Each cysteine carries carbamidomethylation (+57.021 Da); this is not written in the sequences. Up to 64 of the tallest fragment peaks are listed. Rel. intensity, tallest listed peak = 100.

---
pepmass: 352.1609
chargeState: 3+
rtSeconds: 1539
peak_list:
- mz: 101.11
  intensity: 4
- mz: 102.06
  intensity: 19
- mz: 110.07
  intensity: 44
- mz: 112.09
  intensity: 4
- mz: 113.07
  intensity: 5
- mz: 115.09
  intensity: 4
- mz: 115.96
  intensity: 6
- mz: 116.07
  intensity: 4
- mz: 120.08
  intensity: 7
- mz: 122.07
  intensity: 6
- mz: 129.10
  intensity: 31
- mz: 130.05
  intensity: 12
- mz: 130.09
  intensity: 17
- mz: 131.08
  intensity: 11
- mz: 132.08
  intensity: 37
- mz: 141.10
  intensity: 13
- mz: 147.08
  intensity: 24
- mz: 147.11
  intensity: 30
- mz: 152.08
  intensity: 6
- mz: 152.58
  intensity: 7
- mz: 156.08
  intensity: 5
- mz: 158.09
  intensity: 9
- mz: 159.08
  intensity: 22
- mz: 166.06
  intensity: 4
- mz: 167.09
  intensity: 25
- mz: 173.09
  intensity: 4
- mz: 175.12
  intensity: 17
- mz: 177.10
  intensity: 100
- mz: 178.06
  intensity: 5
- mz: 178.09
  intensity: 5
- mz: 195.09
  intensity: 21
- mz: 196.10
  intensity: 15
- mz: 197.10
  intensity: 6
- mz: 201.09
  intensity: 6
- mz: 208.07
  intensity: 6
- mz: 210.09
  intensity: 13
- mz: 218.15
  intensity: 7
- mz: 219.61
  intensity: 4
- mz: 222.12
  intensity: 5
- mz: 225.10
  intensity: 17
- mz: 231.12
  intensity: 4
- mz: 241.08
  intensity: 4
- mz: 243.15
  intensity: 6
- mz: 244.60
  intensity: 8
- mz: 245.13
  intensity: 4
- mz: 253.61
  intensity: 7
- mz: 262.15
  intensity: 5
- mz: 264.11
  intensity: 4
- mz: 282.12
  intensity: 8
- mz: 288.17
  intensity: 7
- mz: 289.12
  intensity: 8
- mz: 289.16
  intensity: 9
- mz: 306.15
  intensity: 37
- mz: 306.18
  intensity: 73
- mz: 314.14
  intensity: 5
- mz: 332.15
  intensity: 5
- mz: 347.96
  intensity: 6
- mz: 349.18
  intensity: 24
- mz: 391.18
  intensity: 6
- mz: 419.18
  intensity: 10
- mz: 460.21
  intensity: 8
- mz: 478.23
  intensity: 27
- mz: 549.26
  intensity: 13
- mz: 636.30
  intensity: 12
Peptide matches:
- SHGHSAESSR, probability 0.99
Formula: C40H63N17O17
Bond coverage: 8 of 9
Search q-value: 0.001
Protein's organism: Homo sapiens
Precursor neutral mass: 1053.461 Da
Peptide ends: one end was not made by the enzyme
Labelled peaks:
mz,ion
102.06,imm(E)
110.07,imm(H)
112.09,imm(R-NH3)
158.09,y1-NH3
175.12,y1
197.10,a2
201.09,b4-H2O²⁺
210.09,b4²⁺
225.10,b2
244.60,b5-H2O²⁺
245.13,y2-NH3
253.61,b5²⁺
262.15,y2
264.11,b3-H2O
282.12,b3
332.15,int HGH
349.18,y3
391.18,a4
419.18,b4
460.21,y4-H2O
478.23,y4
549.26,y5
636.30,y6

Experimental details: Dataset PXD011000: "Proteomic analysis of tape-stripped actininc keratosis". Derived from Homo sapiens. Experimental condition: material: skin stratum corneum (tape strip); clinical group: actinic keratosis lesion. Digestion: trypsin. For these measurements the instrument was Q Exactive and fragmentation was done by HCD.